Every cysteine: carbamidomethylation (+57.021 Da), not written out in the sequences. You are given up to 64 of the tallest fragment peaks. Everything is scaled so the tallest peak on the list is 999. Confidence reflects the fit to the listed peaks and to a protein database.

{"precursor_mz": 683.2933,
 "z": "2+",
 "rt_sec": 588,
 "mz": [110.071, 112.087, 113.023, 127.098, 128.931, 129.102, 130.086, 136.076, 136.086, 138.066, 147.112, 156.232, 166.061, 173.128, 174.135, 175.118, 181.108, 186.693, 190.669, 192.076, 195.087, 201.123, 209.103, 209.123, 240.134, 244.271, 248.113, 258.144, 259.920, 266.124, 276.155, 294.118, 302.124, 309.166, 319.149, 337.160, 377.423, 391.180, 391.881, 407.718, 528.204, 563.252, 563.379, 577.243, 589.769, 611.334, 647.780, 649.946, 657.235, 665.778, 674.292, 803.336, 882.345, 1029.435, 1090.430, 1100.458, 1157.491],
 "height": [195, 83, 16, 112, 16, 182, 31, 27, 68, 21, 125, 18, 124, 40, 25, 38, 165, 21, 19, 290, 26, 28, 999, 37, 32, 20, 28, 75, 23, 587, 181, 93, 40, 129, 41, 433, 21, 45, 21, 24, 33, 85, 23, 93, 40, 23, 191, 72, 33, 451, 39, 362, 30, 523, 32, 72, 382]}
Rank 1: AHGAPEPEGEDEK, 90%
Monoisotopic mass: 1364.5844 Da
Share of listed intensity explained: 72%
Bonds covered: 9 of 12
Protein: NF-kappa-B inhibitor beta (NFKBIB, Q15653)
Position in protein: 295-307
Neutral mass: 1364.572 Da
Order not fixed by the main ion series: P5-E6, P7-E8, G9-E10
Assigned peaks: 110.071 [Imm-H]; 129.102 [y1-H2O]; 130.086 [y1-NH3]; 147.112 [y1]; 181.108 [a2]; 195.087 [internal-HG]; 209.103 [b2]; 248.113 [b3-H2O]; 258.144 [y2-H2O]; 266.124 [b3]; 276.155 [y2]; 309.166 [a4]; 319.149 [b4-H2O]; 337.160 [b4]; 391.180 [y3]; 563.252 [b6]; 577.243 [y5]; 647.780 [y12²⁺]; 657.235 [internal-PEGEDE]; 674.292 [p-H2O²⁺]; 803.336 [y7]; 1029.435 [y9]; 1090.430 [b11]; 1100.458 [y10]; 1157.491 [y11]

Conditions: Material from Homo sapiens was analysed. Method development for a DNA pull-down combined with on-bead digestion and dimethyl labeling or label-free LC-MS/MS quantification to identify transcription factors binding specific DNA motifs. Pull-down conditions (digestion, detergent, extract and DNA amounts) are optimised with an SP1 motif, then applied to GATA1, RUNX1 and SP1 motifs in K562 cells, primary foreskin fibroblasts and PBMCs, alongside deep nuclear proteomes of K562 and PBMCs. Sample details: strain: K562; treatment: none (nuclear proteome); extract: nuclear extract, FASP digest; method: label-free, SAX fractionation; fraction: SAX pH 4. The proteins had been digested by trypsin. Tandem mass spectra were obtained by HCD.